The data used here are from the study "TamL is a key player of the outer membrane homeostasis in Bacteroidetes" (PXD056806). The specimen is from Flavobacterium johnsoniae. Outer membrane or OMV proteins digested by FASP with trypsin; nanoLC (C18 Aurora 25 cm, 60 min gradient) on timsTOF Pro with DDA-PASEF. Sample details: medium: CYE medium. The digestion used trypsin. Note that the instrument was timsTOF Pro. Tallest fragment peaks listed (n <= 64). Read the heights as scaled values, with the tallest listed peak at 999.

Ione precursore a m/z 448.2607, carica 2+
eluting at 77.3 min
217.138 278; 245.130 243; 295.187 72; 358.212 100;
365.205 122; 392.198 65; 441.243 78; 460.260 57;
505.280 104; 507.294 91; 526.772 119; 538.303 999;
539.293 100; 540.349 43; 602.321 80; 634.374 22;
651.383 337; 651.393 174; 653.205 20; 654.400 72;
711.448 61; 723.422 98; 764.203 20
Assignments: 441.243: y3 +FFK, 538.303: y4 +P, 651.383: y5 +L, 245.130: b2 +MI, 358.212: b3 +L, 602.321: b5 +PF, 217.138: a2
First choice: MILPFFK (high)
Theoretical neutral mass: 894.5037 Da | Bonds covered: 4 of 6 | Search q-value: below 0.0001 | Neutral mass: 894.507 Da | Stretches of unproven order: M1-I2, F6-K7